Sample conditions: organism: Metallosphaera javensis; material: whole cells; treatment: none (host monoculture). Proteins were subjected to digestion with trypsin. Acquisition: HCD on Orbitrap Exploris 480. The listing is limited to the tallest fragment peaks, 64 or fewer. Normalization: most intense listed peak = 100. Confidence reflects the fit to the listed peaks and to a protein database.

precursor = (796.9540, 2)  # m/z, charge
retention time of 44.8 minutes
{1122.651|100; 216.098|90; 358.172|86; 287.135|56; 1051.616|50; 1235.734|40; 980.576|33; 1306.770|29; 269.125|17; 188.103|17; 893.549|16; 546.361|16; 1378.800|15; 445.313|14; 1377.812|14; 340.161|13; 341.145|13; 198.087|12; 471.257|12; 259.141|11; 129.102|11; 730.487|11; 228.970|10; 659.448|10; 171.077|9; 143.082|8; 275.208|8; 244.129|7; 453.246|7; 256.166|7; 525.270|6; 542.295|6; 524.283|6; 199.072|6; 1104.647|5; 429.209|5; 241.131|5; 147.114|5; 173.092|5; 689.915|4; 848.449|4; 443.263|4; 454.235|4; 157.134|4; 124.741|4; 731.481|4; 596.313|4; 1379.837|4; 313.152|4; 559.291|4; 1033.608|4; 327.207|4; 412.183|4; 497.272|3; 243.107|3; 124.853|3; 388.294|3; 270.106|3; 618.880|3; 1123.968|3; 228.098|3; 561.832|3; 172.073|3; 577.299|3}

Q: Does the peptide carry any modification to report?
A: No, nothing to report.

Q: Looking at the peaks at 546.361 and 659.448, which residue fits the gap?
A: gap=113.087; residue=leucine or isoleucine (L/I); residue mass=113.084

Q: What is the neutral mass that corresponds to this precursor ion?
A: With 1.00728 as the proton mass, (m/z − 1.00728) × 2 = 1591.893 Da.

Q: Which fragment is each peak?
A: 147.114 (y1 +K); 275.208 (y2 +K); 388.294 (y3 +L); 445.313 (y4 +G); 546.361 (y5 +T); 659.448 (y6 +L); 730.487 (y7 +A); 893.549 (y8 +Y); 980.576 (y9 +S); 1051.616 (y10 +A); 1122.651 (y11 +A); 561.832 (y11++); 1235.734 (y12 +I); 1306.770 (y13 +A); 1377.812 (y14 +A); 216.098 (b2 +NT); 287.135 (b3 +A); 358.172 (b4 +A); 471.257 (b5 +I); 542.295 (b6 +A); 129.102 (y1-H2O); 1033.608 (y10-H2O); 1104.647 (y11-H2O); 198.087 (b2-H2O); 199.072 (b2-NH3); 269.125 (b3-H2O); 270.106 (b3-NH3); 340.161 (b4-H2O); 341.145 (b4-NH3); 453.246 (b5-H2O); 454.235 (b5-NH3); 524.283 (b6-H2O); 525.270 (b6-NH3); 188.103 (a2); 259.141 (a3); 443.263 (a5); 143.082 (AA internal); 173.092 (TA internal); 244.129 (TAA internal); 256.166 (AAI internal)

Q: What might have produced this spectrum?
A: NTAAIAASYALTGLKK (99%)

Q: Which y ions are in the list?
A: y1, y2, y3, y4, y5, y6, y7, y8, y9, y10, y11, y12, y13 and y14.

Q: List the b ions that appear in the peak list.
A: b2, b3, b4, b5 and b6.

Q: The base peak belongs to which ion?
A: The peak at m/z 1122.651 is assigned to y11, which represents the last 11 residues (AASYALTGLKK), charge 1+.